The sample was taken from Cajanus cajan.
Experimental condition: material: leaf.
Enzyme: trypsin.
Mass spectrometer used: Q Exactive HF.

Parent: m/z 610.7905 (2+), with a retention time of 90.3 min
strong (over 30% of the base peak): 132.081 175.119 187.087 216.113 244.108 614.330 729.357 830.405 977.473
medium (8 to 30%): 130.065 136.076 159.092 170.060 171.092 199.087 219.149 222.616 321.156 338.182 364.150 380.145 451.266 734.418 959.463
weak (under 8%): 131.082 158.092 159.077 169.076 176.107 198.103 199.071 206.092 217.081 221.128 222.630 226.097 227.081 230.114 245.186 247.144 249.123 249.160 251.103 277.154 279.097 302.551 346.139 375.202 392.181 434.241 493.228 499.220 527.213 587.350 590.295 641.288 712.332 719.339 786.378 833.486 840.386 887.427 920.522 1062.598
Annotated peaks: {"y1 +R": 175.119, "y2 +Y": 338.182, "y3 +I": 451.266, "y4 +Y": 614.330, "y5 +D": 729.357, "y6 +T": 830.405, "y7 +F": 977.473, "b2 +GW": 244.108, "y1-17": 158.092, "y2-17": 321.156, "y3-17": 434.241, "y5-17": 712.332, "y7-18": 959.463, "b2-18": 226.097, "a2": 216.113, "TD-18 internal": 199.071, "TD internal": 217.081, "FT-28 internal": 221.128, "FT internal": 249.123, "YI-28 internal": 249.160, "DY-28 internal": 251.103, "YI internal": 277.154, "DY internal": 279.097, "FTD-18 internal": 346.139, "FTD internal": 364.150, "TDY internal": 380.145, "DYI internal": 392.181, "TDYI internal": 493.228, "FTDY internal": 527.213, "immonium Y": 136.076, "immonium W": 159.092}
Sequence: GWFTDYIYR (99%)
Formula: C60H77N13O15
Theoretical neutral mass: 1219.5662 Da
Error: +0.2 ppm
Bond coverage: 7 of 8
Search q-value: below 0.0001
Measured neutral mass: 1219.566 Da
Residues the ladder does not order: G1-W2